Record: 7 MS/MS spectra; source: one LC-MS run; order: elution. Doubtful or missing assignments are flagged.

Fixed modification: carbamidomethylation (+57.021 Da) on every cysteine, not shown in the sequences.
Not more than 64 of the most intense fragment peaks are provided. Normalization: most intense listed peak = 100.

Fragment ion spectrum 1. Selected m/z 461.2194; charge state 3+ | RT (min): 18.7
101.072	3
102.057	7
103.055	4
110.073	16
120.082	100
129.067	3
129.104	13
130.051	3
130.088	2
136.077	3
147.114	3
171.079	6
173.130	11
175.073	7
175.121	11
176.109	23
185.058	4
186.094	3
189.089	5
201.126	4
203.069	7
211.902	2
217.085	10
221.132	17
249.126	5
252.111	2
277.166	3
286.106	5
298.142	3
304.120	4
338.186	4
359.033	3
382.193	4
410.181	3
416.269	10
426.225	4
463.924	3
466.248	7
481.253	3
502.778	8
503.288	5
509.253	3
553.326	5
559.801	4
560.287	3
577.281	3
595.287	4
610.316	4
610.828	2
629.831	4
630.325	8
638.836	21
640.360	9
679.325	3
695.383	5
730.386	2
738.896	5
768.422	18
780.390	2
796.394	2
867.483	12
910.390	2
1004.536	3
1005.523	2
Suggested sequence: DDLKDEAEQYR
Confidence in the match: moderate
Observed mass: 1380.636 Da
Explained peaks: {"y1": 175.121, "y3": 466.248, "a2": 203.069, "E immonium": 102.057, "y4": 595.287, "y2": 338.186, "Q immonium": 101.072, "Y immonium": 136.077, "y4-18": 577.281, "y4^2": 298.142, "y7": 910.390}

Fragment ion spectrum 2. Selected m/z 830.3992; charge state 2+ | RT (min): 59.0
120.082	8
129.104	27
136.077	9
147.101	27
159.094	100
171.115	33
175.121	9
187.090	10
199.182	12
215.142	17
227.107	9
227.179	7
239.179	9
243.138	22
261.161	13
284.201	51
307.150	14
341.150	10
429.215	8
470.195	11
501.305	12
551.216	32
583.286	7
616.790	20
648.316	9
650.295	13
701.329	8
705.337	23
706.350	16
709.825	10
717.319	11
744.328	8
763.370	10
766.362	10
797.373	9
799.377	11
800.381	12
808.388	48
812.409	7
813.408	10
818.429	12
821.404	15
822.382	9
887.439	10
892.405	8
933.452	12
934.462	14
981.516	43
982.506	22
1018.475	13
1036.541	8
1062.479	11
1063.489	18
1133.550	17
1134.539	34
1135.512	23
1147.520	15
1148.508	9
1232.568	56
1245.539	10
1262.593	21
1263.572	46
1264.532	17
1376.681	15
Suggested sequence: PETGKEMSVYEAYR
Confidence in the match: high
Formula: C72H110N18O25S
Protein's organism: Homo sapiens
Observed mass: 1658.784 Da
Termini: one end was not made by the enzyme
Explained peaks: {"p-18^2": 821.404, "y9": 1147.520, "y8": 1018.475, "y6": 800.381, "y7": 887.439, "b2": 227.107, "y1": 175.121, "Y immonium": 136.077, "y5": 701.329}

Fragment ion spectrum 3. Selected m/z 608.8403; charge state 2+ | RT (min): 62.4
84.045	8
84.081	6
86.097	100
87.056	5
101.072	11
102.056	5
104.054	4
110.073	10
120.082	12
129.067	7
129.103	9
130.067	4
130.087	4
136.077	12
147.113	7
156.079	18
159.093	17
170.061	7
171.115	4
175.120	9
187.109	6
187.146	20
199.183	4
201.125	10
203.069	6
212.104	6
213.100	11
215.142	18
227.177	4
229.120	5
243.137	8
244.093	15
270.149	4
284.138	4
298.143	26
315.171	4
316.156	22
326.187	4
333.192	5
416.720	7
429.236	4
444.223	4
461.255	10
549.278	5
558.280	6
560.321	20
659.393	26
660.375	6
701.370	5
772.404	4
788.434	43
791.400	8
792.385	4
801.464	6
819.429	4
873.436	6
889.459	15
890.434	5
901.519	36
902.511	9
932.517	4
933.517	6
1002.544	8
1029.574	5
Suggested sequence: DSILEVVQTGR
Confidence in the match: very high
Formula: C51H89N15O19
Protein's organism: Homo sapiens
Observed mass: 1215.666 Da
Termini: one end was not made by the enzyme
Explained peaks: {"L/I immonium": 86.097, "y7": 788.434, "y8": 901.519, "b3-18": 298.143, "y6": 659.393, "b3": 316.156, "y5": 560.321, "int(LE-28)": 215.142, "Q immonium": 101.072, "y4": 461.255, "int(SI)": 201.125, "y1": 175.120, "int(LE)": 243.137, "E-18 immonium": 84.045, "b2": 203.069, "b5": 558.280, "int(EV)": 229.120, "E immonium": 102.056, "y3": 333.192, "b4": 429.236, "y4-17": 444.223, "int(IL-28)": 199.183, "int(IL)": 227.177}

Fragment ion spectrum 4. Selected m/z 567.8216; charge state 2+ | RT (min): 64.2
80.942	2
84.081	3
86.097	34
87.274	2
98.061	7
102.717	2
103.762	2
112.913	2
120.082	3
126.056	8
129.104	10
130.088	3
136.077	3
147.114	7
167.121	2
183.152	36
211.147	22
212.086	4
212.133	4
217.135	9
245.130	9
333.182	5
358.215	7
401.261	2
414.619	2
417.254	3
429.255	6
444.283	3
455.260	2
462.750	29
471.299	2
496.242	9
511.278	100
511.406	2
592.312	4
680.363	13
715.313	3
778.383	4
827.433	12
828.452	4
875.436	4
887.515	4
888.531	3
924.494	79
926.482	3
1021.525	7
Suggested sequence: IPPFLAYGEK
Confidence in the match: very high
Formula: C56H83N11O14
Protein's organism: Homo sapiens
Observed mass: 1133.629 Da
Termini: one end was not made by the enzyme
Explained peaks: {"y9^2": 511.278, "y8": 924.494, "a2": 183.152, "L/I immonium": 86.097, "y8^2": 462.750, "b2": 211.147, "y6": 680.363, "y7": 827.433, "y1-18": 129.104, "y4": 496.242, "int(PF)": 245.130, "int(PF-28)": 217.135, "y1": 147.114, "int(PFL)": 358.215, "y9": 1021.525, "int(PFLA)": 429.255, "y3": 333.182, "y1-17": 130.088, "K-17 immonium": 84.081, "F immonium": 120.082, "Y immonium": 136.077, "b4": 455.260}

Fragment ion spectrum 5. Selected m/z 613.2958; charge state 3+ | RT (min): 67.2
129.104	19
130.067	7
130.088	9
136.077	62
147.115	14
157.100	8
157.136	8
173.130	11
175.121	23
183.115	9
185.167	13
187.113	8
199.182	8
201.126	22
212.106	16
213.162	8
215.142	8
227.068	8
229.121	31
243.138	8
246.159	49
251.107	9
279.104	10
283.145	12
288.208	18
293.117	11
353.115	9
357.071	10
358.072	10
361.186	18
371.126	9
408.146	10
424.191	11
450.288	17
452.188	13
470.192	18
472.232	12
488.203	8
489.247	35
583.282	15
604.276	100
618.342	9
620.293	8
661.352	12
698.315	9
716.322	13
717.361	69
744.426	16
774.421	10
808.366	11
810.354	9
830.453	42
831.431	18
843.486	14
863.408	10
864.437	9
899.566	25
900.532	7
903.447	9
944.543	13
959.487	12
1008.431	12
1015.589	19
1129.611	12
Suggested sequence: EDGSVIDYELIDQDAR
Confidence in the match: very high
Formula: C77H120N20O32
Protein's organism: Homo sapiens
Observed mass: 1836.866 Da
Termini: one end was not made by the enzyme
Explained peaks: {"y5": 604.276, "y6": 717.361, "Y immonium": 136.077, "y2": 246.159, "y7": 830.453, "y4": 489.247, "int(ID)": 229.121, "y1": 175.121, "int(ID-28)": 201.126, "b5-18": 470.192, "y3": 361.186, "b6-18": 583.282, "b7": 716.322, "int(VI-28)": 185.167, "y8": 959.487, "b9": 1008.431, "int(YE)": 293.117, "int(DYE)": 408.146, "b4-18": 371.126, "b7-18": 698.315, "int(VI)": 213.162, "b5": 488.203, "int(EL)": 243.138, "b2-18": 227.068, "int(EL-28)": 215.142}

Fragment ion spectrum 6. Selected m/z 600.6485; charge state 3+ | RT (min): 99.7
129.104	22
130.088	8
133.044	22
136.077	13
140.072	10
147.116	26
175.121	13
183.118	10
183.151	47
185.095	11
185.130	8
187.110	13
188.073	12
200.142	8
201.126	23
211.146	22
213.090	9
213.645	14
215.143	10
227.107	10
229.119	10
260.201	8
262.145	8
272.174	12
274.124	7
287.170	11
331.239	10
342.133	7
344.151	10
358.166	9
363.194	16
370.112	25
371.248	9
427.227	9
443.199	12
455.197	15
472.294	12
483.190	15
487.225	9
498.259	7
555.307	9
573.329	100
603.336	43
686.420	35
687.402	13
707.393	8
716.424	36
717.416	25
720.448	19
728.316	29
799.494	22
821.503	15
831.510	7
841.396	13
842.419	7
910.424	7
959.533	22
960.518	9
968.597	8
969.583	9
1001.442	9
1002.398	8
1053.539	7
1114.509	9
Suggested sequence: VEDPETGLCLLPLTDK
Confidence in the match: very high
Formula: C78H130N18O28S
Protein's organism: Homo sapiens
Observed mass: 1798.924 Da
Termini: one end was not made by the enzyme
Explained peaks: {"y5": 573.329, "y6": 686.420, "b7": 728.316, "y1": 147.116, "a2": 201.126, "y8": 959.533, "C(cam) immonium": 133.044, "y1-18": 129.104, "y7": 799.494, "y3": 363.194, "b8": 841.396, "y5^2": 287.170, "b2": 229.119, "b3": 344.151, "int(PLTD)": 427.227, "b9": 1001.442, "b10": 1114.509, "y5-18": 555.307, "y1-17": 130.088, "y2": 262.145, "y15-17^2": 842.419, "int(PETGL)": 498.259, "int(EDP)": 342.133}

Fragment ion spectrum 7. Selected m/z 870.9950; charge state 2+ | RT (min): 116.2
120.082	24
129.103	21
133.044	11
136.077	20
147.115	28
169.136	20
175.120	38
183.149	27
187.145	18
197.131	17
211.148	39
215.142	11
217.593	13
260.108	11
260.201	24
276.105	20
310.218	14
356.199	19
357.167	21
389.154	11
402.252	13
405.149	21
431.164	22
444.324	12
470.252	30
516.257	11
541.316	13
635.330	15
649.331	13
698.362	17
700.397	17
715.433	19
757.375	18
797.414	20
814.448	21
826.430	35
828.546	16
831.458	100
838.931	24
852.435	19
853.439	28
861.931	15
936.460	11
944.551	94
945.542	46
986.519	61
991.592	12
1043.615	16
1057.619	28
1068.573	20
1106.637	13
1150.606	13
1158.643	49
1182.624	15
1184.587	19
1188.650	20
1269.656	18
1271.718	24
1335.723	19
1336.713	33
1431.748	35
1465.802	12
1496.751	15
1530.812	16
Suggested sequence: LPVCIDVGTDNIALLK
Confidence in the match: very high
Formula: C77H133N19O24S
Protein's organism: Homo sapiens
Observed mass: 1739.975 Da
Termini: one end was not made by the enzyme
Explained peaks: {"y9": 944.551, "y11": 1158.643, "b2": 211.148, "y13": 1431.748, "b4": 470.252, "y1": 147.115, "a2": 183.149, "y12": 1271.718, "y2": 260.201, "y15^2": 814.448, "y1-18": 129.103, "b7": 797.414, "b11": 1184.587, "b6": 698.362, "y10": 1043.615, "y14": 1530.812, "b3": 310.218, "y4": 444.324, "int(CID)": 389.154, "C(cam) immonium": 133.044}

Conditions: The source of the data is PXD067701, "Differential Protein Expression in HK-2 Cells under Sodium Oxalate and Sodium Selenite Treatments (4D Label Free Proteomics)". Species: Homo sapiens. Sample conditions: strain: HK-2; material: cells; treatment: sodium oxalate. Proteolysis: trypsin. Instrument: Q Exactive (fragmentation by HCD).